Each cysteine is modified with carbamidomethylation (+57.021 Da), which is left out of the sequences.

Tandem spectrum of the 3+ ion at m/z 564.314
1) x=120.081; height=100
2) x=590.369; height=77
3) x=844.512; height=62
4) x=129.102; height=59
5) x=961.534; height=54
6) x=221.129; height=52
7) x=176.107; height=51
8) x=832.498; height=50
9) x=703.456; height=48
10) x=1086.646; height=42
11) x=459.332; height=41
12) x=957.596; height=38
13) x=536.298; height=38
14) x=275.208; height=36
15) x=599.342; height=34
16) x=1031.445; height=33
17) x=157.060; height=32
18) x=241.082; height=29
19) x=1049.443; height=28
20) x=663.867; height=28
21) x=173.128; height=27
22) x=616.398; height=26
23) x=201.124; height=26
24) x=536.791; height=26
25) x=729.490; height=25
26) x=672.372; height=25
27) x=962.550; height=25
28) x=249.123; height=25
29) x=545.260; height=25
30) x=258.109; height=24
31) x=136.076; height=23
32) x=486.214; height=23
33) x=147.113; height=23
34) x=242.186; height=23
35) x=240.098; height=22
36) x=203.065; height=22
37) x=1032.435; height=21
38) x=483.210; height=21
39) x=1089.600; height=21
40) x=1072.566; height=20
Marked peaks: {"147.113": "y1+", "616.398": "y5+", "729.490": "y6+", "844.512": "y7+", "957.596": "y8+", "1086.646": "y9+", "672.372": "y11++", "249.123": "b2+", "129.102": "y1-H2O+", "242.186": "y2-H2O+", "599.342": "y10-NH3++", "663.867": "y11-NH3++", "221.129": "a2+", "120.081": "F immonium"}
Ranked matches:
1) FTVEQEIDLKDILK 0.99
PTMs: none; Elemental formula: C77H127N17O25; Matched intensity: 40%; Bond coverage: 8 of 13; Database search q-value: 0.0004; Taxon: Rattus norvegicus; Neutral mass: 1689.920 Da; Residues whose order the peaks leave open: F1-T2, E4-Q5, K10-L13

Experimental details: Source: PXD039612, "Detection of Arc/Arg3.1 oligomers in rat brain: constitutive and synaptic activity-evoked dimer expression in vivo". The sample analysed here came from Rattus norvegicus. Enzyme: trypsin. Spectra from Orbitrap Exploris 480, fragmentation method HCD.